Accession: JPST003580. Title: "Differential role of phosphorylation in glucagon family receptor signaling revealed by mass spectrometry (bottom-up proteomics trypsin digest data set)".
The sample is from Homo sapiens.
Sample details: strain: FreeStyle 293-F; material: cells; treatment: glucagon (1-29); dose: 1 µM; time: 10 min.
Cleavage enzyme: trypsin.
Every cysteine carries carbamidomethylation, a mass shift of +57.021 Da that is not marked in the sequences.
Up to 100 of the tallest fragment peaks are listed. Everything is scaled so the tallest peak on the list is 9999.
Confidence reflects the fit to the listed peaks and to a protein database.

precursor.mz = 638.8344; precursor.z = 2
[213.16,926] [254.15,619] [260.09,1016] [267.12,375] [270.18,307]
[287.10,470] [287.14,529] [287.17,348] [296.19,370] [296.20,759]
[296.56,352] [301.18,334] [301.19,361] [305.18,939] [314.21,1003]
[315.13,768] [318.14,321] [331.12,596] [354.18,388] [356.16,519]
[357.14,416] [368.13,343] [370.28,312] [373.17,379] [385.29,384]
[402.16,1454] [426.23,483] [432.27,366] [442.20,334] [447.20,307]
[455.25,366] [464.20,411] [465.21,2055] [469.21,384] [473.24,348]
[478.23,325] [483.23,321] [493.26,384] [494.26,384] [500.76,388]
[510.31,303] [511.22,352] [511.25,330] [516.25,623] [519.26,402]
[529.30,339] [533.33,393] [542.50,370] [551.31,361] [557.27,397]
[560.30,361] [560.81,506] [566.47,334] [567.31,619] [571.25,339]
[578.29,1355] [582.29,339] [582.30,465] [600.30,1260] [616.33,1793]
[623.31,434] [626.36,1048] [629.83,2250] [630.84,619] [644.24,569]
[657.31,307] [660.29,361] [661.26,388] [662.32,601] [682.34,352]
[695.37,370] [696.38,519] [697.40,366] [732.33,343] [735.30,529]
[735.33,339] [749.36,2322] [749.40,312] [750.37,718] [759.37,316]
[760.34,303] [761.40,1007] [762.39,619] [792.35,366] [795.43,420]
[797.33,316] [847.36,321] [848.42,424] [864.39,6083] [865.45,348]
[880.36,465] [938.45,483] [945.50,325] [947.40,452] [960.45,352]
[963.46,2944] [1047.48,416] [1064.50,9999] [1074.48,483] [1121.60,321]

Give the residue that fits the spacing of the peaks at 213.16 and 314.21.
The residue matching the gap of 101.05 is threonine (T), residue mass 101.05.

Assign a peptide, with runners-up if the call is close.
1) VITVDGNICTGK (confidence 99%)

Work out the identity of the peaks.
y3 305.18
y4 465.21
y5 578.29
y7 749.36
y8 864.39
y9 963.46
y10 1064.50
b2 213.16
b3 314.21
y3-H2O 287.17
y4-H2O 447.20
y8-NH3 847.36
y10-NH3 1047.48
b3-H2O 296.20
b6-H2O 567.31
b7-NH3 682.34
b8-NH3 795.43
precursor-H2O²⁺ 629.83
internal DGN 287.10
internal TVDG 373.17

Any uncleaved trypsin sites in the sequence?
Zero missed sites.

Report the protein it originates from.
NADH dehydrogenase [ubiquinone] 1 alpha subcomplex subunit 10, mitochondrial (NDUFA10, O95299), residues 59 to 70.

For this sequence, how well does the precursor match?
The calculated value is m/z 638.8319, and the resulting error is +3.9 ppm.